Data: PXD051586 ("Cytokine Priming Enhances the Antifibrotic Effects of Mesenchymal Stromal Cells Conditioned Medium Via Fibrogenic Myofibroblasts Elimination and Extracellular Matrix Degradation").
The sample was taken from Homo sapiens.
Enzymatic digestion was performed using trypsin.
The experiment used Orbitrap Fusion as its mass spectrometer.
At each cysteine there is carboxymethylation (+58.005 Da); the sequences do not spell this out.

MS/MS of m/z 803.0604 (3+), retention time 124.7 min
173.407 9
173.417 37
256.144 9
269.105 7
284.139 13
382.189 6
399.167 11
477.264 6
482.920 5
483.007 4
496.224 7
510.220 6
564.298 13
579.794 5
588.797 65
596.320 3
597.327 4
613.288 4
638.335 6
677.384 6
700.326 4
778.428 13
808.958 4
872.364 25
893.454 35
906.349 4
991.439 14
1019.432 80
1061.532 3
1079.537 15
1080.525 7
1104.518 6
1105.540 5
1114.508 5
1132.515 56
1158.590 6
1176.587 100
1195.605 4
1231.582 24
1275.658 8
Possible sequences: {"MHITLCDFIVPWDTLSTTQK": "99%"}
PTMs: only the fixed ones; Molecular formula: C108H167N25O33S2; Calculated mass: 2406.1600 Da; Bonds covered: 13 of 19; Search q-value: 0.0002; Protein's organism: Homo sapiens; Stretches of unproven order: M1-H2, T4-L5, C6-D7, T17-K20
Annotation:
int(PW-CO): 256.144
b_2: 269.105
int(PW): 284.139
b_3: 382.189
int(PWD): 399.167
y_4: 477.264
b_8^2: 510.220
y_5: 564.298
y_10-H2O^2: 579.794
y_10^2: 588.797
b_5: 596.320
y_11^2: 638.335
y_6: 677.384
int(PWDTLS): 700.326
y_7: 778.428
b_7: 872.364
y_8: 893.454
a_8: 991.439
b_8: 1019.432
y_9-H2O: 1061.532
y_9: 1079.537
a_9: 1104.518
b_9-H2O: 1114.508
b_9: 1132.515
y_10-H2O: 1158.590
y_10: 1176.587
b_10: 1231.582
y_11: 1275.658